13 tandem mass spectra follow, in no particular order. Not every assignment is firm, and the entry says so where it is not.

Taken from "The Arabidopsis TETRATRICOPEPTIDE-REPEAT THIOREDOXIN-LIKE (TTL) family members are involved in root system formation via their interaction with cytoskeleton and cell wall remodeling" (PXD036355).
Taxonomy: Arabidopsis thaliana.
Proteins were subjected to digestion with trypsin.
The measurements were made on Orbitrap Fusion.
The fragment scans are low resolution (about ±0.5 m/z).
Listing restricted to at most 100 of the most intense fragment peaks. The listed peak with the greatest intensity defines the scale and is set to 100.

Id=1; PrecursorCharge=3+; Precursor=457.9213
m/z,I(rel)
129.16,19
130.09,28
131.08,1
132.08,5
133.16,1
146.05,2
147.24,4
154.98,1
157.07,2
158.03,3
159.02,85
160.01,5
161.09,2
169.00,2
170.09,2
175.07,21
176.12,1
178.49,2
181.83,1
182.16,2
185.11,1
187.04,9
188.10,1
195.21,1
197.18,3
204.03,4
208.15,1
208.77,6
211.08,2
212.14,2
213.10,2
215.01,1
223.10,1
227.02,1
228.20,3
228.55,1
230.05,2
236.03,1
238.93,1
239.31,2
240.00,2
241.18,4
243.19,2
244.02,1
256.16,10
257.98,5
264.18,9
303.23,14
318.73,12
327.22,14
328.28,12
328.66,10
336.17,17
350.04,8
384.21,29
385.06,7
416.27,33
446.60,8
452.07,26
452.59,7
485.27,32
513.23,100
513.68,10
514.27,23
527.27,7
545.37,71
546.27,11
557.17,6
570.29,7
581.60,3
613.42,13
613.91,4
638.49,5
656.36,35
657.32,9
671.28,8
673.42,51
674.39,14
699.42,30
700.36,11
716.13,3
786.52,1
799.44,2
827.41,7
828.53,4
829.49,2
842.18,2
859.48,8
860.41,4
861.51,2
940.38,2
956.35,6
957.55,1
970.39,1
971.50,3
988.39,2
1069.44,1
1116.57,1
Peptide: RVQEWQELKR, 0.99
Mods: none
Fragment assignments: y1-H2O (157.07) | immonium W (159.02) | y1 (175.07) | y3++ (208.77) | a2 (228.20) | b2 (256.16) | y2 (303.23) | y5-NH3++ or y5-H2O++ (328.66) | b3 (384.21) | b3 isotope (385.06) | y3 (416.27) | precursor-H2O+++ (452.07) | a4 (485.27) | b4 (513.23) | y4 (545.37) | y4 isotope (546.27) | y5-NH3 (656.36) | y5-NH3 isotope (657.32) | y5 (673.42) | y5 isotope (674.39) | b5 (699.42) | b5 isotope (700.36) | b6 (827.41) | b6 isotope (828.53) | y6 (859.48) | y6 isotope (860.41) | b7 (956.35) | y7-NH3 (971.50) | y7 (988.39) | y8 (1116.57)

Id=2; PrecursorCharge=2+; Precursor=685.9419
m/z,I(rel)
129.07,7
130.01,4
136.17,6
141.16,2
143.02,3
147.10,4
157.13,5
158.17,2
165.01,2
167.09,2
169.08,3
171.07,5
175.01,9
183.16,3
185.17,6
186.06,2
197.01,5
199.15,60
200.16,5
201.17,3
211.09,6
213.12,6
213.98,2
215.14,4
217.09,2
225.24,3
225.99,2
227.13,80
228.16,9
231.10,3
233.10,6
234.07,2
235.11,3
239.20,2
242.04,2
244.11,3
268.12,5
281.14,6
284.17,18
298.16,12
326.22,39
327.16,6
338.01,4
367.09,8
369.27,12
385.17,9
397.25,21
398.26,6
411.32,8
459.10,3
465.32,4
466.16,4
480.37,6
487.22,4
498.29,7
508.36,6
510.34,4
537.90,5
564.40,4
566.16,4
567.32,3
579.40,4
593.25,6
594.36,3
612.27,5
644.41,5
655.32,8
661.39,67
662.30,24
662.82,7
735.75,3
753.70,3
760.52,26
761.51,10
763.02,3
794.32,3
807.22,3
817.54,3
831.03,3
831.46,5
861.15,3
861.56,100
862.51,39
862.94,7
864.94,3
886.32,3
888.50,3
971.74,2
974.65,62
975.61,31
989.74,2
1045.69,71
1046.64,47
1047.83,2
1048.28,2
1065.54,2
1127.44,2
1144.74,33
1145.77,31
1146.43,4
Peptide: LLVAITVPLLYR, 0.70; or LLVAITVPILYR, 0.30
Fragment assignments for the leading candidate: immonium Y (136.17) | y1-H2O (157.13) | y1 (175.01) | a2 (199.15) | b2 (227.13) | a3 (298.16) | b3 (326.22) | a4 (369.27) | b4 (397.25) | b4 isotope (398.26) | b5 (510.34) | y4 (564.40) | y5-NH3 (644.41) | y5 (661.39) | y5 isotope (662.30) | y6 (760.52) | y6 isotope (761.51) | y7 (861.56) | y7 isotope (862.51) | y8 (974.65) | y8 isotope (975.61) | y9 (1045.69) | y9 isotope (1046.64) | y10 (1144.74)

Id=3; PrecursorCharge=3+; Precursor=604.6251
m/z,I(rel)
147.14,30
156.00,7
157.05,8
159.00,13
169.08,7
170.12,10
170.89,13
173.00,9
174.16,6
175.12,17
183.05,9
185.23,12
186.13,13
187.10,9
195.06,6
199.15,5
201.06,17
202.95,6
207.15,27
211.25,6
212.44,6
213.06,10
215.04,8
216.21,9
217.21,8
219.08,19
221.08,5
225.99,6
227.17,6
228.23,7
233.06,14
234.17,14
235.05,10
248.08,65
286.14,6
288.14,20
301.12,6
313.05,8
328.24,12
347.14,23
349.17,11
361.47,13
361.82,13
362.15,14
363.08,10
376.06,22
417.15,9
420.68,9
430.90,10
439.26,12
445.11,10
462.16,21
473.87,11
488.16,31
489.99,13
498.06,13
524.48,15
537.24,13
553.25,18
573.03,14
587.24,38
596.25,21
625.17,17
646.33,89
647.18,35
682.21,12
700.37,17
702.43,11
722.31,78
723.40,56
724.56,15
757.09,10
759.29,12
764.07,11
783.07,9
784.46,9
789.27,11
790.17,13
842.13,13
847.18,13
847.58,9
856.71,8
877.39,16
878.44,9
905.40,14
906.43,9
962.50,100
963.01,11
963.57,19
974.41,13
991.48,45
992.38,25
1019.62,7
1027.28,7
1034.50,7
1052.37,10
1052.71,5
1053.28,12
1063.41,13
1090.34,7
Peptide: SFNDHYLNVPYDLSK, 0.99
Mods: none
Fragment assignments: y1 (147.14) | a2 (207.15) | b5++ (301.12) | y3 (347.14) | b3 (349.17) | y6++ (361.82) | b7++ (439.26) | y4 (462.16) | y5 (625.17) | y6 (722.31) | y13++ (789.27) | b7 (877.39) | b7 isotope (878.44) | b8 (991.48) | b8 isotope (992.38) | b9 (1090.34)

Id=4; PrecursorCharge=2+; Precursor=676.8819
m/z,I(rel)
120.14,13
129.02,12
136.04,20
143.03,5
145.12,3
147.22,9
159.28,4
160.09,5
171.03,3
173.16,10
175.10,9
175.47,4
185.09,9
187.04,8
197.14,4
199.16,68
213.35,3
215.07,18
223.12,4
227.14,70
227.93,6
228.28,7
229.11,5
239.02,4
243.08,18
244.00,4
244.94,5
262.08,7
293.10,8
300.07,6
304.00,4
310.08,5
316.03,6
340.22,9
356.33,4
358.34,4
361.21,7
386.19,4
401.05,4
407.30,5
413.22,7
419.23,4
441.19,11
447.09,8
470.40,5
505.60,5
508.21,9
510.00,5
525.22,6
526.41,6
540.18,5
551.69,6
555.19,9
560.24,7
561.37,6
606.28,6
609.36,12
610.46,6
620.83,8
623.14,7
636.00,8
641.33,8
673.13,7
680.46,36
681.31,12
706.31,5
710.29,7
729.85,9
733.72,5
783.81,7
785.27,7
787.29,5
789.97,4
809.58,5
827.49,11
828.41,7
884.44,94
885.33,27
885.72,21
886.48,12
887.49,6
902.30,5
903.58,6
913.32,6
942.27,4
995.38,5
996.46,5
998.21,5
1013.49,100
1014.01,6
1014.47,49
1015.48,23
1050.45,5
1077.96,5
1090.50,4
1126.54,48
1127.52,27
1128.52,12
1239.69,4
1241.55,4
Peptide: LLIEGFATFVSR, 0.99
Mods: none
Fragment assignments: immonium F (120.14) | y1 (175.10) | a2 (199.16) | b2 (227.14) | y2 (262.08) | b3 (340.22) | y3 (361.21) | y4 or b5-H2O (508.21) | b5 (526.41) | y5 (609.36) | y6 (680.46) | y6 isotope (681.31) | y7 or b8-H2O (827.49) | y8 (884.44) | y8 isotope (885.33) | y9-NH3 (996.46) | y9 (1013.49) | y10 (1126.54) | y10 isotope (1127.52) | y11 (1239.69)

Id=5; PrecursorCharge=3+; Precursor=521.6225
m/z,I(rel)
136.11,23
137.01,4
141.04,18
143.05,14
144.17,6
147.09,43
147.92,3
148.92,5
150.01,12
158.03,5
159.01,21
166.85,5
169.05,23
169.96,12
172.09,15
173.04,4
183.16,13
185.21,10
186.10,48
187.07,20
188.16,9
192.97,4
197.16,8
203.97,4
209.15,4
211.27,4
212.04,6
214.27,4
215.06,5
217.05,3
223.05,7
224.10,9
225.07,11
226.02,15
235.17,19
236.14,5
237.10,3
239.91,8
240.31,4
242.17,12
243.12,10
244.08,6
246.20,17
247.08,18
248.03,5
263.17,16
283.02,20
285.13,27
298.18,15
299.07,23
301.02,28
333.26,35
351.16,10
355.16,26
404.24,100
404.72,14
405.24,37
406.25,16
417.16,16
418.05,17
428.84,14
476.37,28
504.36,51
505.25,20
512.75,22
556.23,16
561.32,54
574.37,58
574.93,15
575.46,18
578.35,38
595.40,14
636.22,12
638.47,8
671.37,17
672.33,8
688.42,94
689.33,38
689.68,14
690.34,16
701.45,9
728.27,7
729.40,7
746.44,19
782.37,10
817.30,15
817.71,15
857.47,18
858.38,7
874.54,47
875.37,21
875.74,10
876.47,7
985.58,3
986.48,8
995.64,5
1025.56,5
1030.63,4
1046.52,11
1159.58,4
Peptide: KIYVGQGENGIASVK, 0.99
Mods: none
Fragment assignments: immonium Y (136.11) | y1 (147.09) | a2 (214.27) | b2 (242.17) | y2 (246.20) | y3 (333.26) | y4 (404.24) | b4 (504.36) | b4 isotope (505.25) | b5 (561.32) | y6 (574.37) | b6-H2O or y7-NH3 (671.37) | y7 (688.42) | b7 (746.44) | b8-H2O or y9-NH3 (857.47) | y9 (874.54) | b10 (1046.52) | b11 (1159.58)

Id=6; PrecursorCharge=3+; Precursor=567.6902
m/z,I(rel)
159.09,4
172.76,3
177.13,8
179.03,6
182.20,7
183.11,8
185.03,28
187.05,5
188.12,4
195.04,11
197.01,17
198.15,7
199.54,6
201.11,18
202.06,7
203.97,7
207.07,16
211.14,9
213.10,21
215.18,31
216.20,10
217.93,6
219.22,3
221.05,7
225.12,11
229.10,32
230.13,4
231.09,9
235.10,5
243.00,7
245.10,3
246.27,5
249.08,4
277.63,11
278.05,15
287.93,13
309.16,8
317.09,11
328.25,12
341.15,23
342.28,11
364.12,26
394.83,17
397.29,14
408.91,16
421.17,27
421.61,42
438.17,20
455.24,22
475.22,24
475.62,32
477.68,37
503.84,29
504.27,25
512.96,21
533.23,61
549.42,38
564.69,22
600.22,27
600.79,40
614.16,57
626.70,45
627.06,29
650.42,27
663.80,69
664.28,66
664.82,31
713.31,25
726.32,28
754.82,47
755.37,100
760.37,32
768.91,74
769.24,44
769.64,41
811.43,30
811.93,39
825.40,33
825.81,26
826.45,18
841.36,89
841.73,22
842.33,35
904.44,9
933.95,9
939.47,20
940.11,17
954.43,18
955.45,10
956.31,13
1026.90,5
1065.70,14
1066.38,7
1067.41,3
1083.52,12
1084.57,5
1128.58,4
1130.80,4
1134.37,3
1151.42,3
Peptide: (pyro)-QALPGLVPLLLETLLK, 0.60
Fragment assignments: b2 (183.11) | b3-H2O (278.05) | b12++ (614.16) | y11++ (626.70) | y14++ (760.37) | b15-H2O++ (769.24)

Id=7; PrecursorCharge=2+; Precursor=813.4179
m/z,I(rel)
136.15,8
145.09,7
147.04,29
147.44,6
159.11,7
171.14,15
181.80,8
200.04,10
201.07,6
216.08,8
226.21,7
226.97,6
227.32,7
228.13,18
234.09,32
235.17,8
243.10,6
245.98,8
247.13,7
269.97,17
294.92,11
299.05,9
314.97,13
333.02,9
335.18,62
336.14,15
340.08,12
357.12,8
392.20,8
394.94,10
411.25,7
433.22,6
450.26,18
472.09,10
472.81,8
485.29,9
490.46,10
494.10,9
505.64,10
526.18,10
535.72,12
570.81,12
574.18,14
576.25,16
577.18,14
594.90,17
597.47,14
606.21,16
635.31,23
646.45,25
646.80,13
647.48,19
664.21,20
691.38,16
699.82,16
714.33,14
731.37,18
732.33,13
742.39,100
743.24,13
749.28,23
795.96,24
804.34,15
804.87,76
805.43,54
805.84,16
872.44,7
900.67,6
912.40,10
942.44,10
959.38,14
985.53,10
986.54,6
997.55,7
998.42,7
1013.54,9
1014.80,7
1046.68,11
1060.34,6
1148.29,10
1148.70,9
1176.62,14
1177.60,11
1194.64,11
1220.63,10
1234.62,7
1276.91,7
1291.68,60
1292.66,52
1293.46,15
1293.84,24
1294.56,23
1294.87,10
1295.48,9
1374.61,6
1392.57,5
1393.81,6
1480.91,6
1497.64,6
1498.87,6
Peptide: SGTSPKRWIYDTSK, 0.99
Mods: none
Fragment assignments: immonium Y (136.15) | b2 (145.09) | y1 (147.04) | immonium W (159.11) | b3-H2O (228.13) | y2 (234.09) | b3 (245.98) | b4 (333.02) | y3 (335.18) | y4-NH3 (433.22) | y4 (450.26) | b11++ (646.45) | b7 (714.33) | precursor-H2O++ (804.34) | a8 (872.44) | b8 (900.67) | y7 (912.40) | a9 (985.53) | b9 (1013.54) | b10 (1176.62) | b10 isotope (1177.60) | b11 (1291.68) | b11 isotope (1292.66) | b12-H2O (1374.61) | b12 (1392.57)

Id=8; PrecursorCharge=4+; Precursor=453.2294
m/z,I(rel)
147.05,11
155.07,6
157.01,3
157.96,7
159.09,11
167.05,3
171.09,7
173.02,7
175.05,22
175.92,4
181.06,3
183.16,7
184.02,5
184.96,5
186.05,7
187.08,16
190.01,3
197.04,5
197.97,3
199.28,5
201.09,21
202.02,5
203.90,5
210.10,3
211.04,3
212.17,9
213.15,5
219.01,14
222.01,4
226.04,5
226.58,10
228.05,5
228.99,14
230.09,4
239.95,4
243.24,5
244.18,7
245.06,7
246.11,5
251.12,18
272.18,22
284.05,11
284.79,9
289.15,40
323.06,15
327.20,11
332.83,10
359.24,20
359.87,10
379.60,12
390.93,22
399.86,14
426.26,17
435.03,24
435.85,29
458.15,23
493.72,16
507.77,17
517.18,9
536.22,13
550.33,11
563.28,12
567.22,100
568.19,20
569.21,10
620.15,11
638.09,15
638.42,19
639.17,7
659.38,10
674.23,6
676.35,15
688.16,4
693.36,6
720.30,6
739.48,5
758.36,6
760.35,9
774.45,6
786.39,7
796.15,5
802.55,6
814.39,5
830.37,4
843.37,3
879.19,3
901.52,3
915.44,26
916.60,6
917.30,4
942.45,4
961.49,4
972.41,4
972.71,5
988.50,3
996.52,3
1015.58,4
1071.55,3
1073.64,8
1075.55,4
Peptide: LKDKDSVEVGTADYNR, 0.99
Mods: none
Fragment assignments: y1 (175.05) | y3++ (226.58) | y4++ (284.05) | y2 (289.15) | b8++ (458.15) | b9++ (507.77) | b10++ (536.22) | y4 (567.22) | y4 isotope (568.19) | a6 (659.38) | b7 (786.39) | b8 (915.44) | b8 isotope (916.60) | b9-H2O (996.52) | b10 (1071.55)

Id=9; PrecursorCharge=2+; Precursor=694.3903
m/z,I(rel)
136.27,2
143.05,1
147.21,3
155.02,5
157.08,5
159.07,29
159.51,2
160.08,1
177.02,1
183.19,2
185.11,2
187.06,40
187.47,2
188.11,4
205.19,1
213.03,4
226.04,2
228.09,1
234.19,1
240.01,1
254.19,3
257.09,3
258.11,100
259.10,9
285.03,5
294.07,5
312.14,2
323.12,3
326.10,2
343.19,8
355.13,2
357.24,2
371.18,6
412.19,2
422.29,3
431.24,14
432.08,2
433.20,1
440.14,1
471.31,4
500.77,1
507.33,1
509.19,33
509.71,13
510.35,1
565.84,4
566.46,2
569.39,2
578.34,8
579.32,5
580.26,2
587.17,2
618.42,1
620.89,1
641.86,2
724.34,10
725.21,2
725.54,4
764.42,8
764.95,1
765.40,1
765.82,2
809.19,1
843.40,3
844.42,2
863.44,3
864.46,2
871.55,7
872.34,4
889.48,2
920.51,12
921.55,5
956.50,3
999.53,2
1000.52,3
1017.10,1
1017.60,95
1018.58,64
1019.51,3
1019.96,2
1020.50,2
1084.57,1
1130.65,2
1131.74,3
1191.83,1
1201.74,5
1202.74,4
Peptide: SVALPGVSVFHFK, 0.99
Mods: none
Fragment assignments: y1 (147.21) | a2 (159.07) | b2 (187.06) | b3 (258.11) | y2 (294.07) | a4 (343.19) | b4 (371.18) | y3 (431.24) | y3 isotope (432.08) | y9++ (509.19) | y10++ (565.84) | y4 (578.34) | y6 (764.42) | y7 (863.44) | y8 (920.51) | y8 isotope (921.55) | y9-NH3 (1000.52) | y9 (1017.60) | y9 isotope (1018.58) | y10 (1130.65) | y11 (1201.74) | y11 isotope (1202.74)

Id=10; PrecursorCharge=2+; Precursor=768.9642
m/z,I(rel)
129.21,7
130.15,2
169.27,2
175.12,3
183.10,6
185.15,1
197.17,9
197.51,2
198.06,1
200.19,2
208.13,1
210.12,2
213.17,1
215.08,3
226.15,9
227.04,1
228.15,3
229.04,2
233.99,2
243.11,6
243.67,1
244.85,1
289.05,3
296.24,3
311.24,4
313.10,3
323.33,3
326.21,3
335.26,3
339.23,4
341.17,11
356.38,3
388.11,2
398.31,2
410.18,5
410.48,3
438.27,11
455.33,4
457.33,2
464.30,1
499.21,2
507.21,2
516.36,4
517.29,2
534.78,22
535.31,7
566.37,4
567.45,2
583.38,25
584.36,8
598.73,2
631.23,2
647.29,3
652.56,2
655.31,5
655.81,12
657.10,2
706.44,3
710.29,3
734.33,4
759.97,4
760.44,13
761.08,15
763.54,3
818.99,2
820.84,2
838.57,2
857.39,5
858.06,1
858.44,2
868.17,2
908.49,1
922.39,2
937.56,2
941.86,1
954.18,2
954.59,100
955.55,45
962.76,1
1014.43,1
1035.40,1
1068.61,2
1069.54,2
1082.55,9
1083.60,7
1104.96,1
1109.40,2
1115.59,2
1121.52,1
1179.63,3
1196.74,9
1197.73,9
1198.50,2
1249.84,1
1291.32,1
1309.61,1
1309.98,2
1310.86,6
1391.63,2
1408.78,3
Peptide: KVLNKPVEIQVGGR, 0.99
Mods: none
Fragment assignments: y1 (175.12) | y2-NH3 (215.08) | b2 (228.15) | y3 (289.05) | b3-H2O (323.33) | b3 (341.17) | y4 (388.11) | b4-NH3 (438.27) | b4 (455.33) | y5-NH3 (499.21) | y5 (516.36) | y5 isotope (517.29) | b5-NH3 (566.37) | b5 (583.38) | b5 isotope (584.36) | a6 (652.56) | y12++ (655.81) | precursor-H2O++ (759.97) | y8 (857.39) | b8 (908.49) | y9 (954.59) | y9 isotope (955.55) | y10 (1082.55) | y10 isotope (1083.60) | y11-NH3 (1179.63) | y11 (1196.74) | y11 isotope (1197.73) | y13 (1408.78)

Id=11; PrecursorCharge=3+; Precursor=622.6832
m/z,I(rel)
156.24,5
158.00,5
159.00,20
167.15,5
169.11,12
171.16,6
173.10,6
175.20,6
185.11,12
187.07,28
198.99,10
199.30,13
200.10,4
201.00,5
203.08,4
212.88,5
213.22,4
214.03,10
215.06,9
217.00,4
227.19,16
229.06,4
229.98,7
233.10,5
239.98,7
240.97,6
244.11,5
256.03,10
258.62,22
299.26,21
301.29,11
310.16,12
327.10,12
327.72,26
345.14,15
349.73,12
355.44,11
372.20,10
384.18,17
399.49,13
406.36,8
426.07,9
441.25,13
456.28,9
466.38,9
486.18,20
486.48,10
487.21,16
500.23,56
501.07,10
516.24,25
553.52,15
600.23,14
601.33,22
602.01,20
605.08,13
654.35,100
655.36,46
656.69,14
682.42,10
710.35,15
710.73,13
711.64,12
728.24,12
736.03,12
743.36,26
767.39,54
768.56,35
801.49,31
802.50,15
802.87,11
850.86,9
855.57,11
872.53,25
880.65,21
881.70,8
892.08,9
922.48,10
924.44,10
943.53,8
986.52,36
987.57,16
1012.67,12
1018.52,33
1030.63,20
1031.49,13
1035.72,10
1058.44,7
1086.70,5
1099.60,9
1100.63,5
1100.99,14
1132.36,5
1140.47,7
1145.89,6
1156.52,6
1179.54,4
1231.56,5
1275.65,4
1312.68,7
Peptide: RVIMPLEM(ox)ILTSYKR, 0.50; or RVIM(ox)PLEMILTSYKR, 0.45
Fragment assignments for the leading candidate: y1-NH3 (158.00) | y1 (175.20) | b3++ (185.11) | b5++ (299.26) | y5++ (327.72) | y6++ (384.18) | y7++ (441.25) | y3 (466.38) | b4 or y12+++ (500.23) | y5 (654.35) | y5 isotope (655.36) | a6 (682.42) | b6 (710.35) | y6 (767.39) | y14++ (855.57) | y7 (880.65) | y7 isotope (881.70) | b8 (986.52) | b8 isotope (987.57) | b9 (1099.60) | b9 isotope (1100.63) | y9 (1156.52)

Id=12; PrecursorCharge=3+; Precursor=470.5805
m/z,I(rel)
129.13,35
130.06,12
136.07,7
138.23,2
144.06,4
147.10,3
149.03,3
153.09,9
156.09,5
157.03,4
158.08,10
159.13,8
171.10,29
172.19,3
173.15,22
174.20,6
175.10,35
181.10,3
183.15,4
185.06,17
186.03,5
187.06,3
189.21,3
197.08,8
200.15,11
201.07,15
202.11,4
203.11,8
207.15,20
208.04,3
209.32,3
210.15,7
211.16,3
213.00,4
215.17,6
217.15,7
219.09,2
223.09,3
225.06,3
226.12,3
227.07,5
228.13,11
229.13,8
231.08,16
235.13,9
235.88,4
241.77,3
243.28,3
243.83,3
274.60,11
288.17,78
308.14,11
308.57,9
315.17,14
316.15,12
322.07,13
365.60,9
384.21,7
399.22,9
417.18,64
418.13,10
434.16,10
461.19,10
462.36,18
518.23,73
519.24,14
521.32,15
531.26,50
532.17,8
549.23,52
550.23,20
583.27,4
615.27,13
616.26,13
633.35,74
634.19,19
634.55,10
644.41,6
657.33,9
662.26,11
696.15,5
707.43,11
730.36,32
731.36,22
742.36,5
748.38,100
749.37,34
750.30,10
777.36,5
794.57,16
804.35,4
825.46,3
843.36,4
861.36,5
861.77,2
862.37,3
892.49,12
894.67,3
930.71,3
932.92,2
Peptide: KVSFSLDDTEIR, 0.99
Mods: none
Fragment assignments: y1-NH3 or b3++ (158.08) | y1 (175.10) | a2 (200.15) | b2-H2O (210.15) | b2 (228.13) | y2 (288.17) | b3 (315.17) | y3-H2O (399.22) | y3 (417.18) | y3 isotope (418.13) | b4 (462.36) | y4 (518.23) | y4 isotope (519.24) | a5 (521.32) | b5-H2O (531.26) | b5-H2O isotope (532.17) | b5 (549.23) | b5 isotope (550.23) | y5-H2O (615.27) | y5 (633.35) | y5 isotope (634.19) | b6 (662.26) | y6 (748.38) | y6 isotope (749.37) | b7 (777.36) | y7 (861.36) | b8 (892.49)

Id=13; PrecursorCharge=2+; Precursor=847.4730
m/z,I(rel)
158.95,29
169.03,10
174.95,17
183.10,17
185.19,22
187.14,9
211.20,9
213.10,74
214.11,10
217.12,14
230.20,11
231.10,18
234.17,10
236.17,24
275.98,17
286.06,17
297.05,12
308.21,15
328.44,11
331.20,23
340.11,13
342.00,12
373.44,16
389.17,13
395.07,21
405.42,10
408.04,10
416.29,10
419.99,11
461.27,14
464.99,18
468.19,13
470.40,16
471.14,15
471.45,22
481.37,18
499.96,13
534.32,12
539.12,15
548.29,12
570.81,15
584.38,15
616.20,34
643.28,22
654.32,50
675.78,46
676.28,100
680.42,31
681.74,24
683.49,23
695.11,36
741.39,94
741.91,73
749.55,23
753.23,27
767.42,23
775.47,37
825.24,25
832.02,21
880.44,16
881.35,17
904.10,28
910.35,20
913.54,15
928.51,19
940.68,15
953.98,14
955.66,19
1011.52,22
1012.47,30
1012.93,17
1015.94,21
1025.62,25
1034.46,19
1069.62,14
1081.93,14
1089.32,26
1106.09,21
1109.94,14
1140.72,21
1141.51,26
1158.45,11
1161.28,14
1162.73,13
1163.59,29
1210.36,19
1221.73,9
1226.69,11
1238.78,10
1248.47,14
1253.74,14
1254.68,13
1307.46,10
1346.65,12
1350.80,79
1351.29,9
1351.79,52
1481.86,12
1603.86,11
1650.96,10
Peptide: VIMPLEMILTSYKR, 0.99
Mods: none
Fragment assignments: y1 (174.95) | a2 (185.19) | b2 (213.10) | y2-NH3 (286.06) | y9++ (570.81) | y5 (654.32) | y11++ (676.28) | b6 (683.49) | y12++ (741.39) | y6 (767.42) | y7 (880.44) | y8 (1011.52) | y9 (1140.72) | b10 (1141.51) | y10 (1253.74) | y10 isotope (1254.68) | y11 (1350.80) | y12 (1481.86)